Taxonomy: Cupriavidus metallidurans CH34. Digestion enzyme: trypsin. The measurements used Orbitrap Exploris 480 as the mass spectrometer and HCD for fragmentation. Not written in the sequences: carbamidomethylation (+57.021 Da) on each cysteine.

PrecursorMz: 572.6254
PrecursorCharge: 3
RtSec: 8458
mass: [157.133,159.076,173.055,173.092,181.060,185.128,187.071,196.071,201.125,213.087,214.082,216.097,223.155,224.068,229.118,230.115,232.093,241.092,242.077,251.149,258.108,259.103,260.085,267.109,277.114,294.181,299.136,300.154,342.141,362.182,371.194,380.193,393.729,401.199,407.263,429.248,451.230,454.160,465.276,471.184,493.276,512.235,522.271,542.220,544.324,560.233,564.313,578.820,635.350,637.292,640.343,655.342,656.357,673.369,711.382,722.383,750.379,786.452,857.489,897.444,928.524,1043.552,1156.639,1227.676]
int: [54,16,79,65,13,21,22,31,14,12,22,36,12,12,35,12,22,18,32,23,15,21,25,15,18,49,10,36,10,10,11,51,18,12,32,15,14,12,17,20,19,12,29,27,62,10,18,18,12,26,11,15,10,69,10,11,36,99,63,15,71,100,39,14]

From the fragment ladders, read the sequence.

Given a precursor m/z of 572.6254 and a charge of 3+, the neutral mass equals 1714.854 Da.

y ladder from the C-terminus, baseline water + proton = 19.018:
y2 294.181: +275.163 = a gap (could be F + K, in either order)
y3 407.263: +113.082 = L/I
y4 544.324: +137.061 = H
y5 673.369: +129.045 = E
y6 786.452: +113.083 = L/I
y7 857.489: +71.037 = A
y8 928.524: +71.035 = A
y9 1043.552: +115.028 = D
y10 1156.639: +113.087 = L/I
y11 1227.676: +71.037 = A
Interval from the last y ion to the full peptide (MH+): 488.19 = residues not identified by this step

b series, read from the N-terminus, starting from a proton (1.007):
b2 173.055: +172.048 = a gap (could be D + G, in either order)
b3 260.085: +87.030 = S
b? 560.233: +300.148 = residues not identified by this step

Joining the ladders at b 260.085 and y 1227.676: 229.11 = a gap (could be Q + T, in either order)

From these steps alone: {172.048}S{229.11}ALDAALEHL{275.163}. Leu and Ile weigh the same, so both are written L.

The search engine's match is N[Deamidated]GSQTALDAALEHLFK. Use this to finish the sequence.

- N[Deamidated]G: calculated 172.048, observed 172.048
- QT: calculated 229.106, observed 229.11
- FK: calculated 275.163, observed 275.163
Its calculated mass is 1714.853 Da, and the precursor gives 1714.854.

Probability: 85%
Not ruled out: NGSQ[Deamidated]TALDAALEHLFK (5%)
Fragment ions (first sequence): y2 at 294.181, y3 at 407.263, y4 at 544.324, y5 at 673.369, y6 at 786.452, y6^2+ at 393.729, y7 at 857.489, y7^2+ at 429.248, y8 at 928.524, y9 at 1043.552, y10 at 1156.639, y10^2+ at 578.820, y11 at 1227.676, b2 at 173.055, b3 at 260.085, b6 at 560.233, y12-NH3^2+ at 656.357, b3-H2O at 242.077, b5-H2O at 471.184, b6-H2O at 542.220, a3 at 232.093, internal AL-CO at 157.133, internal DA-CO at 159.076, internal TA at 173.092, internal AL at 185.128, internal DA at 187.071, internal LD-CO at 201.125, internal SQ at 216.097, internal HL-CO at 223.155, internal LD at 229.118, internal QT at 230.115, internal HL at 251.149, internal DAA at 258.108, internal EH at 267.109, internal ALD at 300.154, internal LEH-H2O at 362.182, internal ALDA at 371.194, internal LEH at 380.193, internal ALEH at 451.230, internal LEHL at 493.276